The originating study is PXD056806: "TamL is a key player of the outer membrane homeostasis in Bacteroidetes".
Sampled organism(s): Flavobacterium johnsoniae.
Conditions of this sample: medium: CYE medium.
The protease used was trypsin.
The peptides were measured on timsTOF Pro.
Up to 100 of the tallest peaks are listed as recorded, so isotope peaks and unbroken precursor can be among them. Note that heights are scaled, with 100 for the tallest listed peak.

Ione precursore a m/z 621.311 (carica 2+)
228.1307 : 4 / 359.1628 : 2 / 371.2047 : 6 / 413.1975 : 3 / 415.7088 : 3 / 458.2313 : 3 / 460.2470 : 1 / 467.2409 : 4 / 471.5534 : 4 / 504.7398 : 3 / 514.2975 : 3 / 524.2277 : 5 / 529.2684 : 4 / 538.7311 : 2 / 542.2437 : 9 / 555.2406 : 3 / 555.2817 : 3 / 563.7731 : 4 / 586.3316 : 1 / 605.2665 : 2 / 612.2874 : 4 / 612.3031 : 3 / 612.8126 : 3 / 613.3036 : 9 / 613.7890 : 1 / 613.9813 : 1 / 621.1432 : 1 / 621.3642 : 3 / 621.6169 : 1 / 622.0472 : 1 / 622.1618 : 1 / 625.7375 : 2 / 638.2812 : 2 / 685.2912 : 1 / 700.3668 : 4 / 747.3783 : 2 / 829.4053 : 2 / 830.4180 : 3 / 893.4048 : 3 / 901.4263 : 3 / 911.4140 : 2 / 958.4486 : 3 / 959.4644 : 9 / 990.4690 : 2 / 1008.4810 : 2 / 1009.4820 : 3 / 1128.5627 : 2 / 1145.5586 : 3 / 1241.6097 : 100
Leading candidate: PSVEENKSHSK, probability 0.99
Modifications: none
Molecular formula: C51H84N16O20
Intensity explained: 65%
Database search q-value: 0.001
Protein: Dipeptidyl aminopeptidase/acylaminoacyl peptidase (SAMN05444388_111135, A0A1M5THK4)
Organism: Flavobacterium johnsoniae
Identified fragments:
* 371.2047 = y3
* 458.2313 = y4
* 586.3316 = y5
* 700.3668 = y6
* 829.4053 = y7
* 958.4486 = y8
* 529.2684 = y9 2+
* 413.1975 = b4
* 542.2437 = b5
* 1008.4810 = b9
* 504.7398 = b9 2+
* 563.7731 = y10-H2O 2+
* 524.2277 = b5-H2O
* 638.2812 = b6-H2O
* 990.4690 = b9-H2O
* 612.3031 = precursor-H2O 2+
* 1241.6097 = precursor
* 1009.4820 = b9 iso1